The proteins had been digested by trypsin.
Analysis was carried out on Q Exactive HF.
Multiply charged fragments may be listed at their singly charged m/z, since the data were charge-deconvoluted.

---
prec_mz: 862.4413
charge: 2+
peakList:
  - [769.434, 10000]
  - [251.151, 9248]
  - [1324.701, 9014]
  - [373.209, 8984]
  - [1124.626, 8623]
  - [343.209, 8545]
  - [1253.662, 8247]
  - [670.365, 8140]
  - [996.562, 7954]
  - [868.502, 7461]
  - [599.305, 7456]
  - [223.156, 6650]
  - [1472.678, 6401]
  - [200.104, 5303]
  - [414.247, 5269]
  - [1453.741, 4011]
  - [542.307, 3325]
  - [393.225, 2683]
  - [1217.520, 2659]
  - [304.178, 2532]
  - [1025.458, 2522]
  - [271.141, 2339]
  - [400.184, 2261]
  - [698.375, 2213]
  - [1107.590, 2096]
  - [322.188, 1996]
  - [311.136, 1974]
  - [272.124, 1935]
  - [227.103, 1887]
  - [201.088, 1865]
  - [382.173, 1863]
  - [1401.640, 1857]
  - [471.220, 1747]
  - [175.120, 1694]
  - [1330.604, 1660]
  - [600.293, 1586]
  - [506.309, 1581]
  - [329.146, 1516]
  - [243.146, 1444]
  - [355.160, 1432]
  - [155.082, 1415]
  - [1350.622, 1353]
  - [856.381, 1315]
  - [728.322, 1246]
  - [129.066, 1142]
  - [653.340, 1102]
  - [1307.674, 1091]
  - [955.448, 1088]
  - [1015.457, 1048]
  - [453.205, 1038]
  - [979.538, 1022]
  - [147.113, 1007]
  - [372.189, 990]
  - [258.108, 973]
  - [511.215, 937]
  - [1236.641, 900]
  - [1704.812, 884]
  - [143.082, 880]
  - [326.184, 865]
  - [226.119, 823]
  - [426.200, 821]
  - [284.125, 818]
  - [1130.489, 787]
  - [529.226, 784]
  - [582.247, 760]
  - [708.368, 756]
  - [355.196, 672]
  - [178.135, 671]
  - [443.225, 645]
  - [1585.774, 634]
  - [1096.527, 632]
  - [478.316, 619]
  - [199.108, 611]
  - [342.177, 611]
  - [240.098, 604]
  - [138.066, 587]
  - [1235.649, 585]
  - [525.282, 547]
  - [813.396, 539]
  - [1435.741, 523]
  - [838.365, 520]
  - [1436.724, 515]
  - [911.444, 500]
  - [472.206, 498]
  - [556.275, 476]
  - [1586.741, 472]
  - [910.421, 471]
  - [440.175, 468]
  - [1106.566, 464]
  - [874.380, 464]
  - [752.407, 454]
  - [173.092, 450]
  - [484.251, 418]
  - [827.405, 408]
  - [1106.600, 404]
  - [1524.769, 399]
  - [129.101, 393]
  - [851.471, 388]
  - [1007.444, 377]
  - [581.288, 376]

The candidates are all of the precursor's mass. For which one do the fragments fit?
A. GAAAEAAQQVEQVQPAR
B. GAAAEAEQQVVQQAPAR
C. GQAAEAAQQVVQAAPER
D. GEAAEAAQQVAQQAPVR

The answer is B. Matched fragment ions of the b and y series: 11 for A, 21 for B, 1 for C and 12 for D.

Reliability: very strong
What each peak is: 129.066 b2; 143.082 int. AA; 173.092 int. AE-CO; 175.120 y1; 200.104 b3; 201.088 int. AE; 240.098 int. EQ-H2O; 243.146 a4; 258.108 int. EQ; 271.141 b4; 272.124 int. AAE; 311.136 int. AEQ-H2O; 326.184 y3-NH3; 329.146 int. AEQ; 343.209 y3; 372.189 a5; 382.173 b5-H2O; 400.184 b5; 414.247 y4; 443.225 a6; 471.220 b6; 525.282 y5-NH3; 542.307 y5; 653.340 y6-NH3; 670.365 y6; 728.322 b8; 752.407 y7-NH3; 769.434 y7; 838.365 b9-H2O; 851.471 y8-NH3; 856.381 b9; 868.502 y8; 955.448 b10; 979.538 y9-NH3; 996.562 y9; 1107.590 y10-NH3; 1124.626 y10; 1235.649 y11-H2O; 1236.641 y11-NH3; 1253.662 y11; 1307.674 y12-NH3; 1324.701 y12; 1435.741 y13-H2O; 1436.724 y13-NH3; 1453.741 y13; 1524.769 y14